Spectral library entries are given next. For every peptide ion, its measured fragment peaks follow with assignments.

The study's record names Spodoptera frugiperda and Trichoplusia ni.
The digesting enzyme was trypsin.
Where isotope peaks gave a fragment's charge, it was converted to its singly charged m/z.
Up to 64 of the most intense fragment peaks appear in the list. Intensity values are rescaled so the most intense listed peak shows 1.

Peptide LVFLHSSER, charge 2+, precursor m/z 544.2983
1087.5829|0.212
974.5086|0.137 y8
910.4642|0.567
875.4387|0.833 y7
868.4639|0.020
858.4045|0.020 y7-NH3
835.4249|0.022
797.3800|1.000
780.3585|0.019
779.3700|0.026
728.3698|0.332 y6
667.3403|0.021
634.3080|0.172
615.2858|0.642 y5
610.3707|0.016 b5
598.2635|0.016 y5-NH3
597.2751|0.020 y5-H2O
547.3365|0.017
521.2318|0.198
504.2045|0.016
478.2260|0.212 y4
454.2348|0.083
434.2000|0.035
429.2181|0.026 y7-H2O^2+
420.7062|0.015
398.2179|0.038 internal FLH
391.1952|0.027 y3
360.2286|0.112 b3
315.2078|0.023
299.1395|0.024 y5-H2O^2+
291.1703|0.141
277.1556|0.016
263.1760|0.341
261.1603|0.016 internal FL
251.1508|0.019 internal LH
249.1604|0.021
247.1445|0.024 internal VF
233.1654|0.039 internal FL-CO
213.1601|0.187 b2
185.1652|0.226 a2
178.2341|0.027
175.1191|0.112 y1
150.0917|0.831
136.0761|0.063
120.0811|0.058 Imm-F
Estimated probability: 99%

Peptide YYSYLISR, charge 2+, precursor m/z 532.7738
901.4798|0.236 y7
883.4672|0.028 y7-H2O
738.4144|1.000 y6
651.3813|0.150 y5
622.1945|0.014
488.3203|0.136 y4
441.5389|0.013
396.1583|0.023 b3-H2O
375.2341|0.058 y3
364.1827|0.017
334.1387|0.020
327.1338|0.081 b2
299.1396|0.455 a2
299.1033|0.018
292.5990|0.014
276.4279|0.014
272.1704|0.014
262.1517|0.028 y2
261.8411|0.014
251.1021|0.016 internal YS
239.0949|0.020
232.1384|0.020
225.0426|0.019
223.1063|0.025 internal YS-CO
195.0102|0.011
188.6236|0.012
179.3526|0.012
178.2334|0.033
175.1188|0.030 y1
173.1279|0.020
171.3592|0.011
159.0908|0.018
157.1320|0.012
147.3963|0.023
147.3896|0.017
147.1126|0.021
136.0759|0.594 Imm-Y
130.0858|0.014
129.1022|0.044
120.0808|0.085
Estimated probability: 99%